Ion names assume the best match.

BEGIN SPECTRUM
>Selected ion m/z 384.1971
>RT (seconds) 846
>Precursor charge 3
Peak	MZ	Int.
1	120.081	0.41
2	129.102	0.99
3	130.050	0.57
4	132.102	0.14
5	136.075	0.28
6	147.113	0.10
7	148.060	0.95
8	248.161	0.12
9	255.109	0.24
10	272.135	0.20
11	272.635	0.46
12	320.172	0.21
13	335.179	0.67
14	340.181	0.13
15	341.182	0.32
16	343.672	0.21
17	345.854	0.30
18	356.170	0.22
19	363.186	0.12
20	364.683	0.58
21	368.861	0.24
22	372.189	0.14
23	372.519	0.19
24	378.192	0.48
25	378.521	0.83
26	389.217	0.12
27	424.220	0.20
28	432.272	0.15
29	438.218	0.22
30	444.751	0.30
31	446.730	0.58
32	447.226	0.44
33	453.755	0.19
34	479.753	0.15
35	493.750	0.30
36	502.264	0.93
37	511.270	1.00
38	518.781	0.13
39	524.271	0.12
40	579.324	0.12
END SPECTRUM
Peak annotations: 148.06 (y1), 502.26 (b7^2), 378.52 (p-NH3^3), 364.68 (b5^2), 130.05 (y1-H2O), 378.19 (p-H2O^3), 120.08 (F immonium), 345.85 (y7^3), 493.75 (b7-NH3^2), 136.08 (Y immonium), 255.11 (b2-NH3), 438.22 (b6^2), 356.17 (b5-NH3^2), 320.17 (int RY), 272.14 (b2), 432.27 (int RFK), 579.32 (y4)
Best match: DRYHRFKE
Confidence: high, 99%
Also possible: -
Modified residues: none
Formula: C51H75N17O14
Intensity explained: 50%
Backbone bonds with an ion: 6 of 7
Protein: Spectrin alpha chain, non-erythrocytic 1 (SPTAN1, Q13813)
Organism: Homo sapiens
Precursor neutral mass: 1149.569 Da

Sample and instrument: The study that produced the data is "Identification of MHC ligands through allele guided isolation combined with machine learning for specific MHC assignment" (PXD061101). The origin of the sample is Homo sapiens. Recorded for this sample: strain: LP-1; material: cell line MHC class I immunopeptides; extract: 35% acetonitrile C18 elution. Digestion: none; peptides measured without protease treatment. Instrument: Q Exactive; fragmentation: HCD.